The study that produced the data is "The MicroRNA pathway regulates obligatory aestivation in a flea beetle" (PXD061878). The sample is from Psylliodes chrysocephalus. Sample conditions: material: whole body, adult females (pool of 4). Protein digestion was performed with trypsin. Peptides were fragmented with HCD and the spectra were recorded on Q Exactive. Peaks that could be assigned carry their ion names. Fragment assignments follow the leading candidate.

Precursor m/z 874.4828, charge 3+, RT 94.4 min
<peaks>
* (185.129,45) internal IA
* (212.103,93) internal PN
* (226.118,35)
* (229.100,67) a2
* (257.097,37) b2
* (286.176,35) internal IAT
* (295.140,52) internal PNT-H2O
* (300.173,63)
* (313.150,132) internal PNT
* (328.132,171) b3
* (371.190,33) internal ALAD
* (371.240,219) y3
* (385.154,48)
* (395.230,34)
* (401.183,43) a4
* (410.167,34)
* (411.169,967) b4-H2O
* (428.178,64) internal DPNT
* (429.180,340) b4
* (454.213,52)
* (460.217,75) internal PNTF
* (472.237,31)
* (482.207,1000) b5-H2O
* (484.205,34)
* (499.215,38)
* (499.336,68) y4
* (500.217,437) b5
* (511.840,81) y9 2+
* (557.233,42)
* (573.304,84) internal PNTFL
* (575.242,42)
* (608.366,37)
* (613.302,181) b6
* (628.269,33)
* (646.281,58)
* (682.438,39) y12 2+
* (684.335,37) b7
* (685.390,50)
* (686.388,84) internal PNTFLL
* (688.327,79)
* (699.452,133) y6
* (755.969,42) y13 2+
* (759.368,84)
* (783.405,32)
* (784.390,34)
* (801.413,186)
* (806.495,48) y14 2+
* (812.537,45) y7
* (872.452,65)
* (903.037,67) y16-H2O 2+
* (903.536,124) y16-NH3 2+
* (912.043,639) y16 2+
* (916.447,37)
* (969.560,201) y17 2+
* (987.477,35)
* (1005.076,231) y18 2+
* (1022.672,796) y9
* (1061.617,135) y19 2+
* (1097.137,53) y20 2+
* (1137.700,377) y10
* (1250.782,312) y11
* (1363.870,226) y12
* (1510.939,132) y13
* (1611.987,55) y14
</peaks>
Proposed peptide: C(pyrocam)IATALADPNTFLLDPLLSLKPVR (0.75)